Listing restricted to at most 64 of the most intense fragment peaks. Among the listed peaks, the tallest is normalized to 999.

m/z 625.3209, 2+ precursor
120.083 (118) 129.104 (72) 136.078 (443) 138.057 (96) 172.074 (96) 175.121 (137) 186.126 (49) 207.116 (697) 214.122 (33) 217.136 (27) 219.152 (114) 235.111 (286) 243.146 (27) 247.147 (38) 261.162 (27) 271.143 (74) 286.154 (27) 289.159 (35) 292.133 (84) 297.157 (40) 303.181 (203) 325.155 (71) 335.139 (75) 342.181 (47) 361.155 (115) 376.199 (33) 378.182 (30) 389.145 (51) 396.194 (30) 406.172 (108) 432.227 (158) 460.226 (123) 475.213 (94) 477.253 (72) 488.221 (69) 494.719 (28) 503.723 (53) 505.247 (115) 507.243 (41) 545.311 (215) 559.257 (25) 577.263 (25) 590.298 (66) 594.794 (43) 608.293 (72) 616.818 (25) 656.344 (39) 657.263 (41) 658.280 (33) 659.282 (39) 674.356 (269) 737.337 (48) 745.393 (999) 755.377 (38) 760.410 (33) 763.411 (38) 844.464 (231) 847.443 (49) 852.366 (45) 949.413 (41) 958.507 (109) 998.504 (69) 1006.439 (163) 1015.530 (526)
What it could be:
- AYGNVAEIEQR (confidence 99%)
Calculated mass: 1248.6099 Da | Mass error: +13.9 ppm | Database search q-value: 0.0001 | Protein match: CTP synthase (pyrG, A0A9Q3SX49) | Location: 453-463 | Order not fixed by the main ion series: A1-Y2
Peak assignments: y1 at 175.121 | y2 at 303.181 | y3 at 432.227 | y4 at 545.311 | y5 at 674.356 | y6 at 745.393 | y7 at 844.464 | y8 at 958.507 | y9 at 1015.530 | b2 at 235.111 | b3 at 292.133 | b5 at 505.247 | y2-NH3 at 286.154 | y5-H2O at 656.344 | y9-NH3 at 998.504 | b5-NH3 at 488.221 | b6-NH3 at 559.257 | a2 at 207.116 | a5 at 477.253 | GN internal at 172.074 | NV-CO internal at 186.126 | NV internal at 214.122 | GNV internal at 271.143 | YGN internal at 335.139 | GNVA internal at 342.181 | imm. Y at 136.078

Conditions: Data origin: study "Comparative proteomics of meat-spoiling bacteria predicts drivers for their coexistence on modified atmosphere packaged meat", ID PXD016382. Sample conditions: material: bacterial cells; medium: meat simulation medium; time: exponential growth phase. The protease used was trypsin. Instrument = Q Exactive HF-X; fragmentation = HCD.